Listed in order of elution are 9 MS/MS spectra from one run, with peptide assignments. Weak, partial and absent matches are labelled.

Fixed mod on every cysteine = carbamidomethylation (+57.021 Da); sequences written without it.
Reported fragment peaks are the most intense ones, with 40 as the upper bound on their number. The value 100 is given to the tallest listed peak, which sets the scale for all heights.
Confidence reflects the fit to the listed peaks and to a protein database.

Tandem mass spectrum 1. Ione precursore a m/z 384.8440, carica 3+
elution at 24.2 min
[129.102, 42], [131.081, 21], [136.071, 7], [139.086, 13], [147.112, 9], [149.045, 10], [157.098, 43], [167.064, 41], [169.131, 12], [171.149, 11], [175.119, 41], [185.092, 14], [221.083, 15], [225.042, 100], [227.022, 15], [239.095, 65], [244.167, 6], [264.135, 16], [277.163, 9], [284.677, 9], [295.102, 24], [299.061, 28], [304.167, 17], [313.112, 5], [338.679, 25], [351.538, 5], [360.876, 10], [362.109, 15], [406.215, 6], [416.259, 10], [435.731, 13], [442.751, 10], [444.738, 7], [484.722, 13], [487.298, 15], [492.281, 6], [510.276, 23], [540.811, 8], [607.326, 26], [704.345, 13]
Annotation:
a2 157.098
y1 175.119
b2 185.092
b3-H2O 264.135
y5^2 304.167
y6-H3PO4^2 338.679
PPS[+79.9663] internal 362.109
y8-H3PO4^2 435.731
y8^2 484.722
y4 510.276
y5 607.326
Possible identities:
1. SPPPS[+79.9663]PPTHR [0.98]

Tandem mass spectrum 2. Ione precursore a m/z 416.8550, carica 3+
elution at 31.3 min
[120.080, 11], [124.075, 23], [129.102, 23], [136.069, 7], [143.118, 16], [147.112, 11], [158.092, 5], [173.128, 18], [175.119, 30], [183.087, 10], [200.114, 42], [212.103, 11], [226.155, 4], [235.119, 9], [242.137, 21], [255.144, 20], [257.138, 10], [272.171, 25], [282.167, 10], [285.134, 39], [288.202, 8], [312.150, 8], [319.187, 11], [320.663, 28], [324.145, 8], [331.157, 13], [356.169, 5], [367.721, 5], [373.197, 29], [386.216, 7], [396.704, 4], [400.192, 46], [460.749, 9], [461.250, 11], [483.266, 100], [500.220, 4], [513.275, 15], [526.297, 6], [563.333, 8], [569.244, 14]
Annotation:
imm. F 120.080
y1-NH3 158.092
y1 175.119
PN internal 212.103
y4^2 242.137
y2-NH3 255.144
a2 257.138
y2 272.171
b2 285.134
y3 386.216
y4 483.266
b4 500.220
b5-H3PO4 569.244
Possible identities:
1. HFTNS[+79.9663]VPNPR [0.90]
2. HFT[+79.9663]NSVPNPR [0.10]
The doubt is over which residue is modified.

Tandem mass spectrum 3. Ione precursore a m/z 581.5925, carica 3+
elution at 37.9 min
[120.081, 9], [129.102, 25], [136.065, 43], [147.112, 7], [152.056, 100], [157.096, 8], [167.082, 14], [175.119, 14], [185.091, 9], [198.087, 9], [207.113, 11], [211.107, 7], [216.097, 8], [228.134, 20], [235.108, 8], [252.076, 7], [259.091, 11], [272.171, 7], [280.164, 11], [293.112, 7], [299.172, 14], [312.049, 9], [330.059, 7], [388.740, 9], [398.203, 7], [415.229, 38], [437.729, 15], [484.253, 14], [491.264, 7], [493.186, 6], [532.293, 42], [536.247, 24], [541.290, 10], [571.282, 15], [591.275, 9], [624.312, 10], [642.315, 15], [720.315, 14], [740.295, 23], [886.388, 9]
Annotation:
y1-H2O 129.102
y1 147.112
b2-NH3 211.107
b2 228.134
b3 299.172
y4-NH3 398.203
y4 415.229
y5-H3PO4 484.253
y6-H3PO4 571.282
b5 591.275
y7-H3PO4 642.315
b6 720.315
y7 740.295
b8-H2O 886.388
Possible identities:
1. VQAYEEPSVASS[+79.9663]PNGK [0.95]

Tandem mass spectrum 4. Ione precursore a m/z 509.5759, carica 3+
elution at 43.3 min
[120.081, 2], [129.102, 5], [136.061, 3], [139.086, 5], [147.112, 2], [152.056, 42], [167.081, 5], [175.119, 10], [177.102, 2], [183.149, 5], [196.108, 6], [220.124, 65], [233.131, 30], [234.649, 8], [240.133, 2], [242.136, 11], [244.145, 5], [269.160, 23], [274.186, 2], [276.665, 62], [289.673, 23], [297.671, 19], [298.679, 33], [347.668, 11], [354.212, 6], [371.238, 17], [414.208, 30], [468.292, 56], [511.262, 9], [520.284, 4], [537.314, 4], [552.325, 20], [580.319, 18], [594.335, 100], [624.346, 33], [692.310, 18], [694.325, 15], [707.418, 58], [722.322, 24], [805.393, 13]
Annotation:
y1 175.119
y4^2 234.649
y5-H3PO4^2 269.160
y2 274.186
y6-H3PO4^2 297.671
y3-NH3 354.212
y3 371.238
b4-H3PO4 414.208
y4 468.292
b5-H3PO4 511.262
y5-H3PO4 537.314
y6-H3PO4 594.335
b6-H3PO4 624.346
y6 692.310
a6 694.325
y7-H3PO4 707.418
b6 722.322
y7 805.393
Possible identities:
1. RSTS[+79.9663]PIIGS[+79.9663]PPVR [0.75]
2. RST[+79.9663]SPIIGS[+79.9663]PPVR [0.15]
3. RS[+79.9663]TSPIIGS[+79.9663]PPVR [0.05]
The doubt is over which residue is modified.

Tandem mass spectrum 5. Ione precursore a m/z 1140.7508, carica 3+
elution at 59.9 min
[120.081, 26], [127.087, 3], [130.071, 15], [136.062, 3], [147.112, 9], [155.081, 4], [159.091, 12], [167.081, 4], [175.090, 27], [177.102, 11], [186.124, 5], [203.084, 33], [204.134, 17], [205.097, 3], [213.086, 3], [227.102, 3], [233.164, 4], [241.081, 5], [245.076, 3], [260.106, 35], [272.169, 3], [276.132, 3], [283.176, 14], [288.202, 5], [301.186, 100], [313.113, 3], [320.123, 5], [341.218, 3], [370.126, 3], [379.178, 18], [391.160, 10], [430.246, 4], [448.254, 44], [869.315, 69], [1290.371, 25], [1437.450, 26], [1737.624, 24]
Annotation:
imm. F 120.081
PG-CO internal 127.087
y1 147.112
PG internal 155.081
imm. W 159.091
a2 175.090
GF-CO internal 177.102
y2-H2O 186.124
b2 203.084
y2 204.134
GF internal 205.097
PD internal 213.086
EP internal 227.102
DE internal 245.076
b3 260.106
AGF internal 276.132
y3-H2O 283.176
y3 301.186
GFD internal 320.123
AGFD internal 391.160
y4-H2O 430.246
y4 448.254
y13^2 869.315
y13 1737.624
Possible identities:
1. MAGFDGSAWDEEEEEPPDHQY[+79.9663]Y[+79.9663]NDFPGK [0.90]

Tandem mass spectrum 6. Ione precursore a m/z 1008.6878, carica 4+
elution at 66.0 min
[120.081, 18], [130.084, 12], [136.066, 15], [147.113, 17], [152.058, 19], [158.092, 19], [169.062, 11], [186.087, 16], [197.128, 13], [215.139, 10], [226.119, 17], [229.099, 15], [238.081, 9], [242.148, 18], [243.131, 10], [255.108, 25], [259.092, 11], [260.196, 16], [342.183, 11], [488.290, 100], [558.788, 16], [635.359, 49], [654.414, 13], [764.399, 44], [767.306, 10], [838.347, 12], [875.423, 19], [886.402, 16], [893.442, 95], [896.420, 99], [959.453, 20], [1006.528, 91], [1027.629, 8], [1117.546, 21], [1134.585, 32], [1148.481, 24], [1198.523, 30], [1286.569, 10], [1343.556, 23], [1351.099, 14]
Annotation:
imm. F 120.081
y1-NH3 130.084
y1 147.113
a2 158.092
b2-NH3 169.062
b2 186.087
EL-CO internal 215.139
PM internal 229.099
LQ internal 242.148
EL internal 243.131
b3-H3PO4 255.108
EE internal 259.092
y2 260.196
PML internal 342.183
y4 488.290
y9-H2O^2 558.788
y5 635.359
y6 764.399
y14^2 875.423
y7 893.442
y8 1006.528
y9 1134.585
Possible identities:
1. NAS[+79.9663]ASFQELEDKKELS[+79.9663]EESEDEELQLEEFPMLK [0.20]
2. NAS[+79.9663]ASFQELEDKKELSEES[+79.9663]EDEELQLEEFPMLK [0.15]
3. NASAS[+79.9663]FQELEDKKELS[+79.9663]EESEDEELQLEEFPMLK [0.15]
4. NAS[+79.9663]AS[+79.9663]FQELEDKKELSEESEDEELQLEEFPMLK [0.15]
The doubt is over which residue is modified.

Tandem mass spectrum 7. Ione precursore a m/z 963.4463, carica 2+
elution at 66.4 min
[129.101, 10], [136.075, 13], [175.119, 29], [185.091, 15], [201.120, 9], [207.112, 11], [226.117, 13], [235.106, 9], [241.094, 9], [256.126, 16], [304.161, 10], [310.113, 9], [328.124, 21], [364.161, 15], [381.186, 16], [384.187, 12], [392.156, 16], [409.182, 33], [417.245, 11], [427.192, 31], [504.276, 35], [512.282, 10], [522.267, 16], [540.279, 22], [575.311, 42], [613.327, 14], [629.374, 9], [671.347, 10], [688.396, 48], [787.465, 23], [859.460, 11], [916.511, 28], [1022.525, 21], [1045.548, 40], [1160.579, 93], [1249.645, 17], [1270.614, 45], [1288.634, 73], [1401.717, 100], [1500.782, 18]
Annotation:
y1 175.119
b4-H2O 241.094
y2 304.161
b5-H3PO4 328.124
y3 417.245
b6-H3PO4 427.192
y4 504.276
b7-H3PO4 540.279
y5 575.311
y6 688.396
y7 787.465
y8 916.511
y9 1045.548
y10 1160.579
y11-H2O 1270.614
y11 1288.634
y12 1401.717
y13 1500.782
Possible identities:
1. GGSGS[+79.9663]VLQDEEVLASLER [0.50]
2. GGS[+79.9663]GSVLQDEEVLASLER [0.45]
The doubt is over which residue is modified.

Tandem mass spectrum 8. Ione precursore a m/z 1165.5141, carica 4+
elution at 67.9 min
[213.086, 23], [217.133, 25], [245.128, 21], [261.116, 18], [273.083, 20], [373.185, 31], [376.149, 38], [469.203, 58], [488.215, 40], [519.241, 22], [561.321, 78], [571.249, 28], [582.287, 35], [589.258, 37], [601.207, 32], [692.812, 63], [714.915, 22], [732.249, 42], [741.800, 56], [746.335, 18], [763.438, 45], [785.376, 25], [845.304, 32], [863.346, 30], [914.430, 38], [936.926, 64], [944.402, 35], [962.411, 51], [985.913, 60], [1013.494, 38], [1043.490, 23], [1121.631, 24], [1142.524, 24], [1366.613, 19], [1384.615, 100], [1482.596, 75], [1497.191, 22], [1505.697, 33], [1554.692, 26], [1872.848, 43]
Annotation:
PD internal 213.086
PF-CO internal 217.133
PF internal 245.128
PFQ internal 373.185
PDY internal 376.149
PFQD internal 488.215
y4 519.241
y9^2 571.249
PFQDT internal 589.258
b6-H2O 601.207
y12-H3PO4^2 692.812
b7-H2O 732.249
y12^2 741.800
b8 863.346
y16-H3PO4^2 936.926
b9-H2O 944.402
b9 962.411
y16^2 985.913
y9-H3PO4 1043.490
y12-H3PO4 1384.615
y12 1482.596
y16-H3PO4 1872.848
Possible identities:
1. SESGEEMLVPFQDTPVEVEQNTELPDYLPEDES[+79.9663]PTKEQDK [0.55]
2. SESGEEMLVPFQDTPVEVEQNTELPDYLPEDESPT[+79.9663]KEQDK [0.05]
The doubt is over which residue is modified.

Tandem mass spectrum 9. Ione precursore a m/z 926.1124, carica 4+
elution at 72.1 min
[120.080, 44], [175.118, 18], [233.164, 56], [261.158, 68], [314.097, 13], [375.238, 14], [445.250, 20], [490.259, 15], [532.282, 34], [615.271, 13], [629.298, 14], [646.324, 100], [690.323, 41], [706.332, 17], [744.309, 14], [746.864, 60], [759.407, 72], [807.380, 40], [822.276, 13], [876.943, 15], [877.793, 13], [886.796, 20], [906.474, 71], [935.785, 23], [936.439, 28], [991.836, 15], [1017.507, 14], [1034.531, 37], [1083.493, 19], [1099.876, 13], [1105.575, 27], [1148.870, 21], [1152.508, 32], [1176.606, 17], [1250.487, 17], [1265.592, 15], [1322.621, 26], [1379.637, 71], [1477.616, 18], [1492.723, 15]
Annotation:
b2-NH3^2 120.080
y1 175.118
FL-CO internal 233.164
FL internal 261.158
y4 445.250
y5 532.282
b5 615.271
y6-NH3 629.298
y6 646.324
b6 744.309
y7 759.407
y8 906.474
b16-H3PO4^2 935.785
y9-NH3 1017.507
y9 1034.531
y10 1105.575
y11 1176.606
Possible identities:
1. VREDDEDS[+79.9663]DDDGS[+79.9663]DEEIDESLAAQFLNSGNVR [0.60]
2. VREDDEDS[+79.9663]DDDGSDEEIDES[+79.9663]LAAQFLNSGNVR [0.20]
3. VREDDEDSDDDGS[+79.9663]DEEIDES[+79.9663]LAAQFLNSGNVR [0.10]
The doubt is over which residue is modified.

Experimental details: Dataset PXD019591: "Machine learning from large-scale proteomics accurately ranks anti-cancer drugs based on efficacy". The analysed material came from Homo sapiens. Conditions of this sample: material: cancer cell line. Digestion of the proteins employed trypsin. Recorded on Q Exactive Plus.